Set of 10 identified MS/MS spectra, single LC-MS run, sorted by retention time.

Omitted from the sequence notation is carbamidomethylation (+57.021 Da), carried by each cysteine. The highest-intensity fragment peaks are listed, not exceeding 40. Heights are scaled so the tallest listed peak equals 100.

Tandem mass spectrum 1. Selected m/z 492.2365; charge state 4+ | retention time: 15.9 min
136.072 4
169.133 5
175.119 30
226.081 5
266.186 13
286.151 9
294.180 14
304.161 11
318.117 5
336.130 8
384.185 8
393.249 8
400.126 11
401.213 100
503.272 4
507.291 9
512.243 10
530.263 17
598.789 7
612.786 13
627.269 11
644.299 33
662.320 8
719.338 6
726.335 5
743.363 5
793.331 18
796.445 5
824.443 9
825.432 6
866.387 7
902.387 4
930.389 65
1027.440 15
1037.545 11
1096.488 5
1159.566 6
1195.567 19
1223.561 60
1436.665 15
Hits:
* M(ox)DHPPAQHPPVVNEPER [firm]
Peak labels:
mz,ion
175.119,y1
304.161,y2
401.213,y3
644.299,y5
743.363,y6
400.126,b3
793.331,b7
930.389,b8
1027.440,b9
1223.561,b11
1436.665,b13
286.151,y2-18
384.185,y3-17
512.243,y4-18
627.269,y5-17
726.335,y6-17
336.130,b3-64
866.387,b8-64
1159.566,b11-64
902.387,a8
1195.567,a11
294.180,internal PPV
393.249,internal PPVV
507.291,internal PPVVN

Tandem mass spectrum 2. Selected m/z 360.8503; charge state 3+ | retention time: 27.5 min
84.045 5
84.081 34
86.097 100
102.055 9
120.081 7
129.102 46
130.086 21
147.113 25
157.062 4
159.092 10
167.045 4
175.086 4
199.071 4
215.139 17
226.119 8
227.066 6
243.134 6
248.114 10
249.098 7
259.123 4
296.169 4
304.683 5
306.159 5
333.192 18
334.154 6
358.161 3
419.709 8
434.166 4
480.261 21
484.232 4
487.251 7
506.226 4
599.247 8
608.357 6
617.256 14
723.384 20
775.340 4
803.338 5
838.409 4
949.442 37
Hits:
* LEDDKFWK [firm]
Peak labels:
mz,ion
147.113,y1
333.192,y2
480.261,y3
608.357,y4
304.683,y4^2
723.384,y5
838.409,y6
419.709,y6^2
484.232,y7^2
243.134,b2
358.161,b3
129.102,y1-18
130.086,y1-17
296.169,y4-17^2
949.442,y7-18
215.139,a2
306.159,internal FW-28
334.154,internal FW
506.226,internal DDKF
84.045,imm. E-18
84.081,imm. K-17
86.097,imm. L/I
102.055,imm. E
120.081,imm. F
159.092,imm. W

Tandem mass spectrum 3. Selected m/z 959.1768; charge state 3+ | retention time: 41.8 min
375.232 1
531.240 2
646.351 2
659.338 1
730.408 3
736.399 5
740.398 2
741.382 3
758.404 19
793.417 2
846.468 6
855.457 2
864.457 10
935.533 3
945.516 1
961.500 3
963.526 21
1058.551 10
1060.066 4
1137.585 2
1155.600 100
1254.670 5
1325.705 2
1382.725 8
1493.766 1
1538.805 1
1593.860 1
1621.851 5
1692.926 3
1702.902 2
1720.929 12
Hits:
* KVTSENVPPKQEGVGAVPPDSLAAESIR [good]
Peak labels:
mz,ion
375.232,y3
646.351,y6
846.468,y8
961.500,y9
1058.551,y10
1155.600,y11
1254.670,y12
1325.705,y13
1382.725,y14
1538.805,y16
659.338,b6
758.404,b7
855.457,b8
1621.851,b16
1720.929,b17
1137.585,y11-18
740.398,b7-18
741.382,b7-17
1702.902,b17-18
730.408,a7
1593.860,a16
1692.926,a17

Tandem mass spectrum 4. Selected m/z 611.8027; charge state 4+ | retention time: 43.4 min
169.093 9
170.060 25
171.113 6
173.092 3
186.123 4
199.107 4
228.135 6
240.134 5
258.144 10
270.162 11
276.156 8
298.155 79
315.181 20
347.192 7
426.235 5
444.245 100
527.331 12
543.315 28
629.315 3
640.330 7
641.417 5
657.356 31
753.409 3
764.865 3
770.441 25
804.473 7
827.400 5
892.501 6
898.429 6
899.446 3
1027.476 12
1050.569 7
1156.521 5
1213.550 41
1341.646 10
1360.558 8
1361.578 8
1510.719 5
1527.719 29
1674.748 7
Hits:
* WKPTTTFAHAAEEGM(ox)LNVPAEK [good]
Peak labels:
mz,ion
276.156,y2
347.192,y3
444.245,y4
543.315,y5
657.356,y6
770.441,y7
315.181,b2
1341.646,b12
1527.719,b14
1674.748,b15
258.144,y2-18
426.235,y4-18
640.330,y6-17
753.409,y7-17
298.155,b2-17
171.113,internal PT-28
199.107,internal PT
228.135,internal LN

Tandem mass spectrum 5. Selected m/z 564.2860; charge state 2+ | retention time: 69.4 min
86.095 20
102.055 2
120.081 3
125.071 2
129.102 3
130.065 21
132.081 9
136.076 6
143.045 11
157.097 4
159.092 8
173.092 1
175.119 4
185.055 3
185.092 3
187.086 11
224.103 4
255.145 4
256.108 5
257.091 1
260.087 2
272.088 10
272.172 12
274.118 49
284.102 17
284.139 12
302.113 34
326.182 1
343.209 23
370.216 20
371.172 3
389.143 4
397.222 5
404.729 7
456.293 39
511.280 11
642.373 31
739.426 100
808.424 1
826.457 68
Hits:
* DWSPWLAPR [firm]
Peak labels:
mz,ion
175.119,y1
272.172,y2
343.209,y3
456.293,y4
642.373,y5
739.426,y6
370.216,y6^2
826.457,y7
302.113,b2
389.143,b3
255.145,y2-17
326.182,y3-17
404.729,y7-18^2
284.102,b2-18
274.118,a2
157.097,internal SP-28
185.092,internal SP
284.139,internal PW
371.172,internal WSP
397.222,internal PWL
86.095,imm. L/I
159.092,imm. W

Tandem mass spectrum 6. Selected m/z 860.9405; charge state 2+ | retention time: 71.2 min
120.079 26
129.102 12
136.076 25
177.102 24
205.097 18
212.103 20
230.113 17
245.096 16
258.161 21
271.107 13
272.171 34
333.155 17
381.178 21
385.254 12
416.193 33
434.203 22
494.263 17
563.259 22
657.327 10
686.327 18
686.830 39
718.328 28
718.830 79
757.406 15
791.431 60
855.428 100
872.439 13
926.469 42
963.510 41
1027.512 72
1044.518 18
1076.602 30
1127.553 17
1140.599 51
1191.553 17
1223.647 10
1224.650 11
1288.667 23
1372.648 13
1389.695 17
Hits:
* GFQTFITAPTYLM(ox)SK [good]
Peak labels:
mz,ion
381.178,y3
494.263,y4
657.327,y5
855.428,y7
926.469,y8
1027.512,y9
1140.599,y10
205.097,b2
333.155,b3
434.203,b4
129.102,y1-18
791.431,y7-64
963.510,y9-64
1076.602,y10-64
416.193,b4-18
563.259,b5-18
177.102,a2
212.103,internal QT-18
230.113,internal QT
120.079,imm. F
136.076,imm. Y

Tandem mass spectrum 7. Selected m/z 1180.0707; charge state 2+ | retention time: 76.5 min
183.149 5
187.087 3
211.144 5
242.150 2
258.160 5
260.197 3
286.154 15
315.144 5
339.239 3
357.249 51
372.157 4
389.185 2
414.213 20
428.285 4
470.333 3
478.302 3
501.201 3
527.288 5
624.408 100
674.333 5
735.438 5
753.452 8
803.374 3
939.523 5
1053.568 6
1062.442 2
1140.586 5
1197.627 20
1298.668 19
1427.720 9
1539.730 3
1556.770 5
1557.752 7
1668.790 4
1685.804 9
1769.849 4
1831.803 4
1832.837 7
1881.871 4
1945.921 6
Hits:
* VWQLM(ox)EEETGSNWEPGLPLK [firm]
Peak labels:
mz,ion
260.197,y2
357.249,y3
470.333,y4
624.408,y6
753.452,y7
939.523,y8
1053.568,y9
1197.627,y11
1298.668,y12
1427.720,y13
1556.770,y14
1685.804,y15
1832.837,y16
1945.921,y17
286.154,b2
414.213,b3
674.333,b5
803.374,b6
339.239,y3-18
735.438,y7-18
1539.730,y14-17
1668.790,y15-17
258.160,a2
183.149,internal LP-28
211.144,internal LP
242.150,internal QL
315.144,internal WQ
389.185,internal QLM(ox)
478.302,internal PGLPL

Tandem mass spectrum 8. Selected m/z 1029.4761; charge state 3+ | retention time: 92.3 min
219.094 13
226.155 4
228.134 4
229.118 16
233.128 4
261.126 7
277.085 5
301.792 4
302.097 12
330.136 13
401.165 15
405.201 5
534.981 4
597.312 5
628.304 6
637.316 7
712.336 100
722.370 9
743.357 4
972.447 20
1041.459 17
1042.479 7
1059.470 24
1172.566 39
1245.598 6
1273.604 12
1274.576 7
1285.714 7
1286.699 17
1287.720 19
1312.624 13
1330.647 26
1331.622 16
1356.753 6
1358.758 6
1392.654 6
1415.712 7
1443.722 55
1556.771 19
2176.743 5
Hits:
* RPASNADPYSITGIIM(ox)ETCFGAVDDAVEA [good]
Peak labels:
mz,ion
219.094,y2
597.312,b6
712.336,b7
405.201,b8^2
972.447,b9
1059.470,b10
1172.566,b11
1273.604,b12
637.316,b12^2
1330.647,b13
1443.722,b14
722.370,b14^2
1041.459,b10-18
1042.479,b10-17
628.304,b12-18^2
1312.624,b13-18
228.134,internal GAV
229.118,internal VE
261.126,internal IM(ox)
277.085,internal M(ox)E
302.097,internal DDA
401.165,internal AVDD

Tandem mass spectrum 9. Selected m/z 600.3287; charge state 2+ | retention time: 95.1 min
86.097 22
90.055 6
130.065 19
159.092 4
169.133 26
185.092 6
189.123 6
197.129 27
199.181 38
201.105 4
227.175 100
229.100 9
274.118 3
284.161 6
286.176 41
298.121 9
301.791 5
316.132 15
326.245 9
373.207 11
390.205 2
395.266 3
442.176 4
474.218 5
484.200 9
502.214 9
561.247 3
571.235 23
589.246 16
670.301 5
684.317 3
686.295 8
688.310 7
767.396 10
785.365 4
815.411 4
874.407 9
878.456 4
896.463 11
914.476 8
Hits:
* ILVPMSWSPVA [firm]
Peak labels:
mz,ion
90.055,y1
189.123,y2
286.176,y3
373.207,y4
874.407,y8
227.175,b2
326.245,b3
914.476,b8
896.463,b8-18
199.181,a2
169.133,internal VP-28
185.092,internal SP
197.129,internal VP
201.105,internal PM-28
229.100,internal PM
274.118,internal SW
284.161,internal SPV
298.121,internal PMS-18
316.132,internal PMS
502.214,internal PMSW
589.246,internal PMSWS
686.295,internal PMSWSP
86.097,imm. L/I
159.092,imm. W

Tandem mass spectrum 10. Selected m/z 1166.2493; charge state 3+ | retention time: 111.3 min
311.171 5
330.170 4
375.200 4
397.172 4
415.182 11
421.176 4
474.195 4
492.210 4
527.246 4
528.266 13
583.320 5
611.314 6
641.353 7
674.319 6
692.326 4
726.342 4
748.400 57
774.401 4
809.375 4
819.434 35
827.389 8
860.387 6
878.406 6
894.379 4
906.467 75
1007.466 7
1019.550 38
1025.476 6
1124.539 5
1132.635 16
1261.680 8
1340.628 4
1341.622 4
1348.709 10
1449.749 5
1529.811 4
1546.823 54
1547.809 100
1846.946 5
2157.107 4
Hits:
* ISFADASWFVTDPNVGSGVPTSELISAPYLAER [firm]
Peak labels:
mz,ion
375.200,y3
748.400,y6
819.434,y7
906.467,y8
1019.550,y9
1132.635,y10
1261.680,y11
1348.709,y12
1449.749,y13
1546.823,y14
1846.946,y18
2157.107,y21
692.326,b7
878.406,b8
1025.476,b9
1124.539,b10
1340.628,b12
674.319,b7-18
860.387,b8-18
1007.466,b9-18
311.171,internal PNV
415.182,internal PTSE
528.266,internal PTSEL
641.353,internal PTSELI
1341.622,b12 13C

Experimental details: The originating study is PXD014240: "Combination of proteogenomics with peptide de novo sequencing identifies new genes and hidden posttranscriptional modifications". Biological source: Sordaria macrospora. Sample conditions: strain: R19027 (wild type); genotype: wild type; genome: PRJNA391581; material: mycelium; time: 7 days; medium: BMM liquid medium; method: trypsin digestion, pH 8. The protease used was trypsin.